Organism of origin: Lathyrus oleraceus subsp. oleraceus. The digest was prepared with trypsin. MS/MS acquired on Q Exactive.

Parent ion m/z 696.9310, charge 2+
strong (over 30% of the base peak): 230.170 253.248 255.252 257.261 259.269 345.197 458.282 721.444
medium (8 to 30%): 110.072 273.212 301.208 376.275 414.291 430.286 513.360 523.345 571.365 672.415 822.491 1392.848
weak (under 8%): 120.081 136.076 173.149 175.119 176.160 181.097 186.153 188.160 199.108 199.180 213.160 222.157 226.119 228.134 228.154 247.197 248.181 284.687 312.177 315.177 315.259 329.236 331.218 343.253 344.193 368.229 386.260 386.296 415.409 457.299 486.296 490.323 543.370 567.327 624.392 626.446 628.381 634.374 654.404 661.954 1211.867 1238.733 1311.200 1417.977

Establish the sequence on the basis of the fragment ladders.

In neutral form, the 2+ precursor at m/z 696.9310 has a mass of 1391.847 Da.

y ladder, starting at 19.018 for water plus a proton, read from the C-terminus:
y1 376.275: +357.257 = K(+229.16)
y2 523.345: +147.070 = F
y3 624.392: +101.047 = T
y4 721.444: +97.052 = P
y5 822.491: +101.047 = T
The whole peptide (MH+) lies 570.36 above the last y ion, matching a gap, not read here

Stepping through the b ions from the N-terminus, beginning from a proton (1.007):
b1 345.197: +344.190 = D with the terminal +229.16
b2 458.282: +113.085 = L/I
b3 571.365: +113.083 = L/I
b4 672.415: +101.050 = T

Match = (tmt)-DLITPTFK(tmt), mass (calc.) = 1391.843 Da. Telling L from I takes more than these masses.

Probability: 99%
Identified fragments: immonium F (120.081); cleaved tag (230.170); b1 (345.197); y1 (376.275); a2 (430.286); b2 (458.282); y2 (523.345); a3 (543.370); b3 (571.365); y3 (624.392); b4-H2O (654.404); b4 (672.415); y4 (721.444); y5 (822.491); parent (1392.848)